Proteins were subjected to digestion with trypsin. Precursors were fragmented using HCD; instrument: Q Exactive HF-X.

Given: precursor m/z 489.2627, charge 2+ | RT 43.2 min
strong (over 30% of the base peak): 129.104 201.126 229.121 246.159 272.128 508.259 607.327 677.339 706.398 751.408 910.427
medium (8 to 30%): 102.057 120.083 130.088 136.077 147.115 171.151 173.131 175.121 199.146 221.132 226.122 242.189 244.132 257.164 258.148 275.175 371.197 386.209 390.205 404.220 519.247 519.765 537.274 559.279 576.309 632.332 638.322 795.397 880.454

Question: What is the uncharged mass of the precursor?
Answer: 976.511 Da, from (m/z − 1.00728) × 2.

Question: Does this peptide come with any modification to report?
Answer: The answer is no.

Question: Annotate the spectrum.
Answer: y1 = 175.121, y2 = 246.159, y4 = 508.259, y5 = 607.327, y6 = 706.398, b3 = 272.128, b4 = 371.197, a3 = 244.132, immonium F = 120.083

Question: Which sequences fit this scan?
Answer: GDVVVFDAR (prob. 0.99)

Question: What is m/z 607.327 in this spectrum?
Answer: The ion y5 gives the peak at m/z 607.327; it corresponds to the last 5 residues (VFDAR), charge 1+.

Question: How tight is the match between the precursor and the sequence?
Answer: Using the theoretical m/z of 489.2562, one obtains an error of +13.3 ppm.

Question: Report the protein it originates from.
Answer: Signal peptidase I (lepB, A0ABS7V3V7, Leuconostoc gelidum), residues 62 to 70 (shared; other genes: 1).